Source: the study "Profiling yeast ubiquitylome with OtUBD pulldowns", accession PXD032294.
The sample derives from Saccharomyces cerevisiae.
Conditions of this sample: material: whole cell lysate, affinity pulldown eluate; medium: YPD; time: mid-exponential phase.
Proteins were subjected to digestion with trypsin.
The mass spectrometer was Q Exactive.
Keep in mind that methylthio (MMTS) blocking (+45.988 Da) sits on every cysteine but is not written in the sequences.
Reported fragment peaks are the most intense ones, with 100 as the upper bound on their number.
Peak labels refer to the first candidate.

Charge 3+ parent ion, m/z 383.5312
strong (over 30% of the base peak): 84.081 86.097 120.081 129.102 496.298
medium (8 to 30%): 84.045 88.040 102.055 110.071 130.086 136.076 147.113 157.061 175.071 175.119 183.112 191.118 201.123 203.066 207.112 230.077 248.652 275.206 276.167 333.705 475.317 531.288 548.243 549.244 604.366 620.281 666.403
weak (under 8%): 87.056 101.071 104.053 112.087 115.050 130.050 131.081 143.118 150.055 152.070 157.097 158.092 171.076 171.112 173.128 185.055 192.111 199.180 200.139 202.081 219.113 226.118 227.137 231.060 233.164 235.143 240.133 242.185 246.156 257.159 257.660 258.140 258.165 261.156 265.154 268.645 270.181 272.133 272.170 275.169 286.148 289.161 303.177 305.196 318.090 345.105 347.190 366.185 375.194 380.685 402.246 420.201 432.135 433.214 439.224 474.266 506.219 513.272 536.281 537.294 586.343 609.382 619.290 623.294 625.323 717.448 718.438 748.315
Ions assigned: immonium L/I 86.097, immonium K-NH3 84.081, y1-H2O 129.102, immonium E 102.055, y1 147.113, immonium E-H2O 84.045, y5 604.366, y1-NH3 130.086, b2 203.066, y2 275.206, immonium D 88.040, a2 175.071, y4 475.317, immonium N 87.056, b2-H2O 185.055, y6 717.448, int(DDN) 345.105, b4 432.135, b3 318.090
Proposed sequence: SDDNIESIKK - 0.99
PTMs: none
Monoisotopic mass: 1147.5721 Da
Intensity explained: 38%
From protein: Uridylate kinase (URA6, P15700)
Protein positions: 149-158